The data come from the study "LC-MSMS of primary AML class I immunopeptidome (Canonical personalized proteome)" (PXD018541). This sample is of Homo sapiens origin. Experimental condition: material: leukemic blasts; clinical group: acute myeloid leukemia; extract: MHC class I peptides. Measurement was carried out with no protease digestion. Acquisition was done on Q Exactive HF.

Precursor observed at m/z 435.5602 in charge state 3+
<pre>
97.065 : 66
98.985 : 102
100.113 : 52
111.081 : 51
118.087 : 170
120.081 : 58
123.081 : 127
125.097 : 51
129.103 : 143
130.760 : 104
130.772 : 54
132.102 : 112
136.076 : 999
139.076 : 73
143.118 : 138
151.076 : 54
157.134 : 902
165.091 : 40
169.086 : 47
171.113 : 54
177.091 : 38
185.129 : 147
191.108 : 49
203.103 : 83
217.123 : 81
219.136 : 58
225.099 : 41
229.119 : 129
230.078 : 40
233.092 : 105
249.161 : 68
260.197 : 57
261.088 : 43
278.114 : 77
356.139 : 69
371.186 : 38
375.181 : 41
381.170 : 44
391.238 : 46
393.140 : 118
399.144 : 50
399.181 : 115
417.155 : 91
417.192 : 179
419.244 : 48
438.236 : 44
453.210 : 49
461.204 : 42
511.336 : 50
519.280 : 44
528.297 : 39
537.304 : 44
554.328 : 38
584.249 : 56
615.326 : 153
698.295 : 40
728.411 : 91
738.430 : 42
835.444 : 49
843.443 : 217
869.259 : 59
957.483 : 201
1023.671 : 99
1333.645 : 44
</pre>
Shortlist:
  ALYNDISHMKI (almost certain, 99%)
Formula: C58H93N15O17S | Monoisotopic mass: 1303.6595 Da | Precursor mass error: -0.5 ppm | Share of listed intensity explained: 52% | Protein match: Nuclear receptor coactivator 7 (NCOA7, Q8NI08) | Location: 279-289 | Residues whose order the peaks leave open: A1-L2
Matched peaks:
* 132.102 = y1
* 136.076 = imm(Y)
* 157.134 = a2
* 185.129 = b2
* 225.099 = int SH
* 229.119 = int DI
* 230.078 = int ND
* 260.197 = y2
* 278.114 = int YN
* 356.139 = int SHM
* 391.238 = y3
* 393.140 = int YND
* 453.210 = int DISH
* 528.297 = y4
* 615.326 = y5
* 728.411 = y6
* 843.443 = y7
* 957.483 = y8